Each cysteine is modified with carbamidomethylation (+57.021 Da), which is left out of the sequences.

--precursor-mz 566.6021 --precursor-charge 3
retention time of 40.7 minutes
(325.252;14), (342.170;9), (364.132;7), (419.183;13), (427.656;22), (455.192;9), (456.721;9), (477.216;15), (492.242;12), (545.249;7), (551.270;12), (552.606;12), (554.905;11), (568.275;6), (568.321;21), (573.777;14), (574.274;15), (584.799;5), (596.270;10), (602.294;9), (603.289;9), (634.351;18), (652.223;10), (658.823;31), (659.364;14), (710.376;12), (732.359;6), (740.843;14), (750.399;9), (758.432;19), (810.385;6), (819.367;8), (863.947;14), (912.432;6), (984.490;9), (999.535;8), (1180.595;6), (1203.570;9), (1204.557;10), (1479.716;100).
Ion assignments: 634.351 y5 | 912.432 y7 +YD | 456.721 y7^2 | 492.242 y8^2 +A | 573.777 y9^2 +Y | 1203.570 y10 +G | 602.294 y10^2 | 658.823 y11^2 +I | 1479.716 y12 +Y | 732.359 y6-NH3 | 364.132 b3-H2O | 477.216 b4-H2O | 455.192 GYAY internal | 574.274 y9^2+i
Rank 1: SMYIGYAYDRETTK
Certainty: secure, 99%
Also possible: n/a
Modifications: none
Chemical formula: C75H112N18O25S
Monoisotopic mass: 1696.7767 Da
Explained intensity: 47%
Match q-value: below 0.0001
Precursor neutral mass: 1696.784 Da

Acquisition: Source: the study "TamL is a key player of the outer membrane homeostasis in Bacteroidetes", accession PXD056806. Species sampled: Flavobacterium johnsoniae. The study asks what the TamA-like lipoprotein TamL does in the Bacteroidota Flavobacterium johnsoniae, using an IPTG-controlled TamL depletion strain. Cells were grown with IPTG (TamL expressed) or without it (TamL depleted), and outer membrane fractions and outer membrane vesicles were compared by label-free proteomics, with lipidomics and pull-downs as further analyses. Recorded for this sample: medium: CYE medium. Digestion was done with trypsin. The instrument in this experiment was timsTOF Pro.